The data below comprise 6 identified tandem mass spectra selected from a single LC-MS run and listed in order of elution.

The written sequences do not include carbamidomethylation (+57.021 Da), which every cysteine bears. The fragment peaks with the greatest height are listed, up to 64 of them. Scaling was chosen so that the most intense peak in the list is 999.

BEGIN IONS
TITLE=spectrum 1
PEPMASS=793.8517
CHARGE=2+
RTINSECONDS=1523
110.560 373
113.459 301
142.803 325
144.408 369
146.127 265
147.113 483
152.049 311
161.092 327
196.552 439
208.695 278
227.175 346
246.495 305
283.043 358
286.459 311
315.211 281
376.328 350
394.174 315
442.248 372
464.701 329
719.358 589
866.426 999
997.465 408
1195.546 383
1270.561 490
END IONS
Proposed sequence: TSQGSEMFGEEEKK
P(correct): 0.90
Fragment matches: 866.43: y7, 719.36: y6, 1270.56: y11, 147.11: y1, 997.47: y8, 161.09: a2

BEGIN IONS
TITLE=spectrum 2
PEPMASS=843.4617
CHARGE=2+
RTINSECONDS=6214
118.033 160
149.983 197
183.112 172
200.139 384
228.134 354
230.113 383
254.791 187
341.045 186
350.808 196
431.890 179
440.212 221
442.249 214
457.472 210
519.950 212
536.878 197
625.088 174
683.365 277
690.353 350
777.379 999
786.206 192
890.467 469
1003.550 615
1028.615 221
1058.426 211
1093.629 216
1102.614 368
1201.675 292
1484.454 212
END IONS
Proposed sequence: NIAGEVVLISGSGSGIGR
P(correct): 0.90
Fragment matches: 777.38: y9, 1003.55: y11, 890.47: y10, 200.14: a2, 1102.61: y12, 228.13: b2, 690.35: y8, 1201.68: y13, 683.37: b7

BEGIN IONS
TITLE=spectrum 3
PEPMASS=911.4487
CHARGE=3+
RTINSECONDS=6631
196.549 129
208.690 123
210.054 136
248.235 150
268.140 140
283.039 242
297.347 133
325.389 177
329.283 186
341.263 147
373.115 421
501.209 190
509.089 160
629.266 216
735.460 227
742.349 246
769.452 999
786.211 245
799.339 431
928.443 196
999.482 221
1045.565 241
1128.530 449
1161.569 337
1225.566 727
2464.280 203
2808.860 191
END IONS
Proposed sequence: AYHEQLSVAEITNACFEPANQLVK
P(correct): 0.90
Fragment matches: 769.45: y7, 1128.53: b10, 742.35: b6, 1045.57: y9, 999.48: b9, 629.27: b5, 928.44: b8, 501.21: b4

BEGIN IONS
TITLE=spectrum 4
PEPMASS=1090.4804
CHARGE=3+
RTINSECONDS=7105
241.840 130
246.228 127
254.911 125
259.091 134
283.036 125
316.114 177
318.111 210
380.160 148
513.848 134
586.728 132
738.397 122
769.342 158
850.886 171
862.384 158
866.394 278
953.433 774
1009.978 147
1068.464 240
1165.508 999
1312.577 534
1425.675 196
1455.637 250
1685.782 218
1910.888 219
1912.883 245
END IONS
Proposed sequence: MGEEEFWANQHPQPYIFPDSPGGTSYER
P(correct): 0.90
Fragment matches: 1165.51: y11, 953.43: y9, 1312.58: y12, 866.39: y8, 1068.46: y10, 1910.89: y17, 1685.78: y15, 318.11: b3, 1425.68: y13, 316.11: int(GEE), 769.34: y7, 259.09: int(EE)

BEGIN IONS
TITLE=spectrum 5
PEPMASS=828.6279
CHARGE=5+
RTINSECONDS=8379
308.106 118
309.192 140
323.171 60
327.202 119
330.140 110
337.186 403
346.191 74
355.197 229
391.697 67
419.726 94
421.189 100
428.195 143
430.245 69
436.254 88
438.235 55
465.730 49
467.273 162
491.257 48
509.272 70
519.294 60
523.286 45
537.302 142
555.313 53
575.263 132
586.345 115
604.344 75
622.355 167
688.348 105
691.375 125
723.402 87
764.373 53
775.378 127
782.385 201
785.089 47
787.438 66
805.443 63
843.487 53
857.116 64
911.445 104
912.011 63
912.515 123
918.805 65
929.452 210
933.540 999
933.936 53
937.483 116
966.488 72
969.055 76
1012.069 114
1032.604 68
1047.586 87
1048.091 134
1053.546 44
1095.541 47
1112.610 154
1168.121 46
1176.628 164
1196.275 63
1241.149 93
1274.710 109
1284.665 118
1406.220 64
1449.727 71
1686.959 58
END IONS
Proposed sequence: TVPASVPGICFLSGGQSEEEASIHLNAINQVPLHRPWK
P(correct): 0.90
Fragment matches: 933.54: y7, 355.20: int(VPAS), 1176.63: y20++, 467.27: y7++, 428.20: int(PGIC), 537.30: b6-H2O, 1048.09: y18++ 13C, 575.26: int(PGICF), 691.38: b8-H2O, 912.52: y15++ 13C, 1284.67: y22++, 937.48: y25+++, 586.35: y4, 1012.07: y17++, 330.14: int(SGGQ), 1274.71: y10, 688.35: int(PGICFL), 421.19: int(ICF), 1241.15: y21++, 1047.59: y18++, 723.40: y5, 966.49: y26+++, 509.27: int(PASVPG), 430.25: y3, 1032.60: y8, 787.44: int(PLHRPW), 912.01: y15++, 438.24: b5-H2O, 843.49: y14++, 555.31: b6, 1168.12: y20-NH3++

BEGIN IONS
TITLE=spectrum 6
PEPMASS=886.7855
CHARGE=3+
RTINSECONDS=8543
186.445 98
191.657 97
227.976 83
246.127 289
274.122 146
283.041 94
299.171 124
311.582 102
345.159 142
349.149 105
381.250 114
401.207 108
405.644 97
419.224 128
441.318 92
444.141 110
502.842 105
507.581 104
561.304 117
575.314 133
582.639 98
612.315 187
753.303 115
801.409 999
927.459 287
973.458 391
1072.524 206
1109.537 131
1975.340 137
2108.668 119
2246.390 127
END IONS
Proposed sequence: CIAPVALSDVVLGQYVGDPEGVGQSK
P(correct): 0.90
Fragment matches: 801.41: y8, 973.46: y10, 246.13: a2, 927.46: b9, 1072.52: y11, 612.32: b6, 274.12: b2, 345.16: b3, 575.31: y6, 419.22: y4, 299.17: int(LGQ), 381.25: int(IAPV), 401.21: y8++, 349.15: int(GQY)

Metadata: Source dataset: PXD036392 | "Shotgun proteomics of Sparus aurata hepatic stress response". Source species: Sparus aurata. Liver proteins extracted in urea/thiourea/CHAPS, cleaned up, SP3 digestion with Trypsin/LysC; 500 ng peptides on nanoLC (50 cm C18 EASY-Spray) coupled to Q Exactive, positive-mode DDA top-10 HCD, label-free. Recorded for this sample: material: liver; trial: net handling; time: 45 days. The protease used was trypsin. Instrument used: Q Exactive.